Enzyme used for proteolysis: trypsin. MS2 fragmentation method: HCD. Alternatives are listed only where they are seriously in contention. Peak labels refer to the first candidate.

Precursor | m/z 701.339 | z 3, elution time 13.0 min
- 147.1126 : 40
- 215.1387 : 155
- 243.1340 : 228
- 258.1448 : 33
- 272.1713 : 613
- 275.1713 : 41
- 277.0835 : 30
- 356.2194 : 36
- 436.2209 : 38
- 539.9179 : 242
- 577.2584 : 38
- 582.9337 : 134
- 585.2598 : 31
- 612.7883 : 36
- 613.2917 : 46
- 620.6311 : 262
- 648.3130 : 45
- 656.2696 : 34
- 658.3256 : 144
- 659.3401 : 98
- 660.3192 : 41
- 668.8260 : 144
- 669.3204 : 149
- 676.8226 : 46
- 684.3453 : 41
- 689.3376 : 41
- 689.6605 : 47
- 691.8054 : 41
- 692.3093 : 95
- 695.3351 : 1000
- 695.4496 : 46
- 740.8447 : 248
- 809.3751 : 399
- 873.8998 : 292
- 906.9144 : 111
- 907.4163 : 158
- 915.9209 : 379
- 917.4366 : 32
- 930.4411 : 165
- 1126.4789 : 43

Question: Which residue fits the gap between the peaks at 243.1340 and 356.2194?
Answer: Observed difference: 113.0854. Matching residue: leucine or isoleucine (L/I). Residue mass: 113.0841.

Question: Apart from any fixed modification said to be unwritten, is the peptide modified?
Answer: No.

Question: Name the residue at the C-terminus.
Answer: R = arginine.

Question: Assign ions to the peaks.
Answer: 695.34 [precursor-H2O+++], 272.17 [y2+], 809.38 [y13++], 915.92 [b15++], 873.90 [y14++], 620.63 [y15+++], 740.84 [y12++], 243.13 [b2+], 930.44 [y15++], 907.42 [b15-NH3++], 215.14 [a2+], 658.33 [y16+++], 582.93 [y14+++], 906.91 [b15-H2O++], 613.29 [y10++ isotope], 676.82 [y11++], 436.22 [y7++], 356.22 [b3+], 612.79 [y10++]

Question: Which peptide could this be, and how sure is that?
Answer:
1. ELLEHQQSHEGERQEPR 0.99